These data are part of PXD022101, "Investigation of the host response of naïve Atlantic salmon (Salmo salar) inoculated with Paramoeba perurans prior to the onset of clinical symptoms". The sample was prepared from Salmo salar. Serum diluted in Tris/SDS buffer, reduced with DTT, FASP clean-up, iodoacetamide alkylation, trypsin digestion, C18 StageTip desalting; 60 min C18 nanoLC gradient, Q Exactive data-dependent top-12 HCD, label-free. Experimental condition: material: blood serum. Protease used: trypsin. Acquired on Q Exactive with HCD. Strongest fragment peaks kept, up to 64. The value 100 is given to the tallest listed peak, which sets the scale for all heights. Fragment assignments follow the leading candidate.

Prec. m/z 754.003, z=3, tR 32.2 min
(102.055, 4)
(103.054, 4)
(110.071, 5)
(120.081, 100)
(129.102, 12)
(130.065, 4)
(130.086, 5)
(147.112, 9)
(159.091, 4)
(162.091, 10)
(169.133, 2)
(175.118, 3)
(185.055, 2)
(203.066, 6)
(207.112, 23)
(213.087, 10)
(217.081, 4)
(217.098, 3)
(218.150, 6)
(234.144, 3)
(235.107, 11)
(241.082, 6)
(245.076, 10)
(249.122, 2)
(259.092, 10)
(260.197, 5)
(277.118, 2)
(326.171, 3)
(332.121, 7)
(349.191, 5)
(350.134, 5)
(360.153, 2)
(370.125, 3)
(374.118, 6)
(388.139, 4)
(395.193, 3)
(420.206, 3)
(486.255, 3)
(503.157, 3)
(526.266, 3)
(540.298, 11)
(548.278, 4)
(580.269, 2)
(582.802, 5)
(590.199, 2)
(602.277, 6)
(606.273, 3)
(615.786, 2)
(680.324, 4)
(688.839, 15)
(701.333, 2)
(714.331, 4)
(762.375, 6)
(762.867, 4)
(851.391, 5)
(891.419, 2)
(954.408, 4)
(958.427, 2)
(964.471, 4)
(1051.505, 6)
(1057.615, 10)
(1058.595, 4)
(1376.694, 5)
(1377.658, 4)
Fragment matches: y(1) +K = 147.11, y(2) +A = 218.15, y(3) +M = 349.19, y(4) +H = 486.26, y(6) +NN = 714.33, y(7) +H = 851.39, y(8) +L = 964.47, y(9) +S = 1051.51, y(9)++ = 526.27, y(10)++ +L = 582.80, y(12) +PD = 1376.69, y(12)++ = 688.84, y(13)++ +F = 762.38, y(15)++ +EE = 891.42, b(2) +FS = 235.11, b(3) +D = 350.13, y(1)-H2O = 129.10, y(1)-NH3 = 130.09, y(12)-NH3++ = 680.32, b(2)-H2O = 217.10, b(3)-H2O = 332.12, b(5)-H2O = 590.20, a(2) = 207.11, int(SD-H2O) = 185.06, int(SD) = 203.07, int(PD) = 213.09, int(DE-CO) = 217.08, int(EE-H2O) = 241.08, int(DE) = 245.08, int(EF-CO) = 249.12, int(EE) = 259.09, int(EF) = 277.12, int(PDL) = 326.17, int(FPD) = 360.15, int(DEE) = 374.12, E immonium = 102.06, H immonium = 110.07, F immonium = 120.08
Possible identities: {"FSDEEEFPDLSLHNNHMAK": 0.99}
Modifications: none
Elemental formula: C98H142N26O34S
Theoretical neutral mass: 2258.9902 Da
Intensity explained: 74%
Cleavages seen: 14 of 18
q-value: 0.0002
Protein's organism: Salmo salar
Precursor neutral mass: 2258.987 Da
Residues the ladder does not order: F1-S2, P8-D9